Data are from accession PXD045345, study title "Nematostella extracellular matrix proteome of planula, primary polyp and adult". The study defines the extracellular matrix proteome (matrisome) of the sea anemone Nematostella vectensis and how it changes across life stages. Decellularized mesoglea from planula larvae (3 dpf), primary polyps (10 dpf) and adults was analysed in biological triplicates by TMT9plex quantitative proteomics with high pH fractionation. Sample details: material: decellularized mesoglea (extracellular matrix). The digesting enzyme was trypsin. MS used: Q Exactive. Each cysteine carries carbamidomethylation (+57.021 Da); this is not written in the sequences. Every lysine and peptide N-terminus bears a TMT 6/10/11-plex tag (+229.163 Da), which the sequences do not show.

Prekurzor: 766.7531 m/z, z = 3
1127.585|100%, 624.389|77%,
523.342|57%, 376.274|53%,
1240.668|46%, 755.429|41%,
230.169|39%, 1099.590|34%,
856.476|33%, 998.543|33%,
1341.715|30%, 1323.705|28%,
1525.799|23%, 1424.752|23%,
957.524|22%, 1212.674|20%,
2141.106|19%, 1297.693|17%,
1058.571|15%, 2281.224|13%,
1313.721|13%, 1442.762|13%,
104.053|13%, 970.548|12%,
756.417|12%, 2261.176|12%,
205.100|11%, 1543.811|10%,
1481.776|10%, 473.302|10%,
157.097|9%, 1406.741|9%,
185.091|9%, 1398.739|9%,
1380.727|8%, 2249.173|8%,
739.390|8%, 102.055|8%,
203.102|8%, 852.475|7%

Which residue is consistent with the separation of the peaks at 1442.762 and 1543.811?
Peak-to-peak difference 101.049; matches threonine (T), residue mass 101.048.

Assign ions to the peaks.
- 376.274: y1
- 523.342: y2
- 624.389: y3
- 755.429: y4
- 856.476: y5
- 957.524: y6
- 1058.571: y7
- 473.302: b2
- 756.417: b5
- 998.543: b7
- 1127.585: b8
- 1240.668: b9
- 1341.715: b10
- 1442.762: b11
- 1543.811: b12
- 739.390: b5-17
- 852.475: b6-17
- 1323.705: b10-18
- 1424.752: b11-18
- 1525.799: b12-18
- 970.548: a7
- 1099.590: a8
- 1212.674: a9
- 1313.721: a10
- 185.091: internal-TT-18
- 203.102: internal-TT
- 102.055: Imm-E
- 104.053: Imm-M
- 230.169: whole tag

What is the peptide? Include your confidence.
SRPGELEELTTTMTFK (confident)

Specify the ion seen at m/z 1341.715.
It is b10 at m/z 1341.715: the first 10 residues (SRPGELEELT), charge 1+.

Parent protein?
FERM domain-containing protein (NEMVEDRAFT_v1g21807, A7SJJ3), residues 225 to 240.

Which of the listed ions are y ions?
y1, y2, y3, y4, y5, y6 and y7.

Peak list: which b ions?
b2, b5, b7, b8, b9, b10, b11 and b12.